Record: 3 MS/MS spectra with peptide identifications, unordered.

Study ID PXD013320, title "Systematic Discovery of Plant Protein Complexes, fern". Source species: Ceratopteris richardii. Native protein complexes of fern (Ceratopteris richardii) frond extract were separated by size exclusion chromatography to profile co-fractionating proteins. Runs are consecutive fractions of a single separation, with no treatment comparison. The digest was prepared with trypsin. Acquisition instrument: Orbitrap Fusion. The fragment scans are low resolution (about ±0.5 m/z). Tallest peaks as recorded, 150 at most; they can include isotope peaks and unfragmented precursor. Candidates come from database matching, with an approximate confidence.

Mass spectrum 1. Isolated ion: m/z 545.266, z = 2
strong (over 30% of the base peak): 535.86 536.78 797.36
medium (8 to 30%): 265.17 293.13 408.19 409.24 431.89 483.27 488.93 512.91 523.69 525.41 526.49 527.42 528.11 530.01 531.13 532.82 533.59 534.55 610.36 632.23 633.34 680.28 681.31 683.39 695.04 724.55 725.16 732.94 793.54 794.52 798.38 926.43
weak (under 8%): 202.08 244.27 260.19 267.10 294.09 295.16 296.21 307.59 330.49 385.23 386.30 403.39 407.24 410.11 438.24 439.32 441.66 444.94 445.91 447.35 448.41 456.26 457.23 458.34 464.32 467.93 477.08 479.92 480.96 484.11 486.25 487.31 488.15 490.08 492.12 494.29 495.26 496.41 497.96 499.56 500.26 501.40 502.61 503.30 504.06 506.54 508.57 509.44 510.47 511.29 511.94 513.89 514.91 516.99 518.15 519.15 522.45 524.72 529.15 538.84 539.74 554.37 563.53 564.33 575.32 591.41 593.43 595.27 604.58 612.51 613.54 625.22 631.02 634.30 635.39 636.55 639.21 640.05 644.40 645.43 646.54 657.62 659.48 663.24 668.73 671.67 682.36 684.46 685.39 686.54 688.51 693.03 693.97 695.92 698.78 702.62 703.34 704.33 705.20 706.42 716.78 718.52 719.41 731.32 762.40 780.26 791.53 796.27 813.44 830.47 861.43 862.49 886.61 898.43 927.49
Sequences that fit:
#1 YENEFFLK (prob. 0.95)
Modified residues: none
Formula: C53H72N10O15
Bond coverage: 4 of 7
Identified fragments:
  260.19 y_2
  554.37 y_4
  797.36 y_6
  926.43 y_7
  293.13 b_2
  265.17 a_2
  683.39 y_5 or b_5
  535.86 p-18^2
  798.38 y_6 isotope
  927.49 y_7 isotope

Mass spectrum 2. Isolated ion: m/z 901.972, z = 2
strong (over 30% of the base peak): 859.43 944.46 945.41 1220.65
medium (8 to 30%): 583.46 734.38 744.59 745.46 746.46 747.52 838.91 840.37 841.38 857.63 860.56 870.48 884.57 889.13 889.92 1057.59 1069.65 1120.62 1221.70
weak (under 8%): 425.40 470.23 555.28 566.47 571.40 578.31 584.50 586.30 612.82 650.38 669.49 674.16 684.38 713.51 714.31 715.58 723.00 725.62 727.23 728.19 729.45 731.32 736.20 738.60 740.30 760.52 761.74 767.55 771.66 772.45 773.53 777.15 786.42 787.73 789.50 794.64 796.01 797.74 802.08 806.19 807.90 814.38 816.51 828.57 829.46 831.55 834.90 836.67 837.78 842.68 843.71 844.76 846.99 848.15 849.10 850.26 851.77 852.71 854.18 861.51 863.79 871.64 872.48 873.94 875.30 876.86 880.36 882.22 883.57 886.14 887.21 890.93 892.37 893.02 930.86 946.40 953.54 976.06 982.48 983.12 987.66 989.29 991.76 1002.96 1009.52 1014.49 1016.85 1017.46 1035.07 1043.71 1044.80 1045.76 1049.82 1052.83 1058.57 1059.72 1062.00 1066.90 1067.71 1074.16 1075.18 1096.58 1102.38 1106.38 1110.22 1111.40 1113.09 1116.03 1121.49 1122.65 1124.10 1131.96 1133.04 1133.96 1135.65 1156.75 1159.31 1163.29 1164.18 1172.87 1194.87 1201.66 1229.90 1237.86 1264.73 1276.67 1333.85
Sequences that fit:
#1 LDQLIYIPLPDEMSR (prob. 0.90)
Modified residues: none
Formula: C81H131N19O25S
Bond coverage: 5 of 14
Identified fragments:
  734.38 y_6
  944.46 y_8
  1057.59 y_9
  1220.65 y_10
  470.23 b_4
  583.46 b_5
  746.46 b_6
  859.43 b_7
  1069.65 b_9
  729.45 b_6-17
  1264.73 b_11-17
  584.50 b_5 isotope
  747.52 b_6 isotope
  860.56 b_7 isotope
  945.41 y_8 isotope
  1058.57 y_9 isotope
  1221.70 y_10 isotope

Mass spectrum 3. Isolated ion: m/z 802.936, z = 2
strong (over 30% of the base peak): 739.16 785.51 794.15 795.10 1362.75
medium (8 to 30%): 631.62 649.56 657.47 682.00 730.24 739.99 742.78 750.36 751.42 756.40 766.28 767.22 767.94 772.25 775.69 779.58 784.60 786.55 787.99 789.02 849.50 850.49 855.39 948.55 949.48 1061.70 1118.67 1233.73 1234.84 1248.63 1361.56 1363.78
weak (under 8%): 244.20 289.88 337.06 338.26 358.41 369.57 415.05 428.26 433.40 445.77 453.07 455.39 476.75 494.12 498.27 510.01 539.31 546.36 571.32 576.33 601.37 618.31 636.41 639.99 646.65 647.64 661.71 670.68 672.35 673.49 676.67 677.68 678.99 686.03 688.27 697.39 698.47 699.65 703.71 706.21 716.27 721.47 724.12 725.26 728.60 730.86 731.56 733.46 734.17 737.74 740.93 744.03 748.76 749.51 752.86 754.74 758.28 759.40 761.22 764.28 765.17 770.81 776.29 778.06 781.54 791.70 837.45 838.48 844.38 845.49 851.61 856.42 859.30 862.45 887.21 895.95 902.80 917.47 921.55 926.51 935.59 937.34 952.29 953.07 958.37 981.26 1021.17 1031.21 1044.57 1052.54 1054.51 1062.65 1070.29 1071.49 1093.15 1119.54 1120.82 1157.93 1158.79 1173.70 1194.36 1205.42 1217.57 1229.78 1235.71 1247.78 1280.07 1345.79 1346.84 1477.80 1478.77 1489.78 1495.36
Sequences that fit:
#1 KNDEGLVVNTYKPK (prob. 0.99)
Modified residues: none
Formula: C71H117N19O23
Bond coverage: 11 of 13
Identified fragments:
  244.20 y_2
  636.41 y_5
  750.36 y_6
  849.50 y_7
  948.55 y_8
  1061.70 y_9
  1118.67 y_10
  1247.78 y_11
  1362.75 y_12
  682.00 y_12^2
  739.16 y_13^2
  657.47 b_6
  756.40 b_7
  855.39 b_8
  1233.73 b_11
  1044.57 y_9-17
  1229.78 y_11-18
  837.45 b_8-18
  1052.54 b_10-18
  794.15 p-18^2
  856.42 b_8 isotope
  949.48 y_8 isotope
  1062.65 y_9 isotope
  1119.54 y_10 isotope
  1234.84 b_11 isotope
  1363.78 y_12 isotope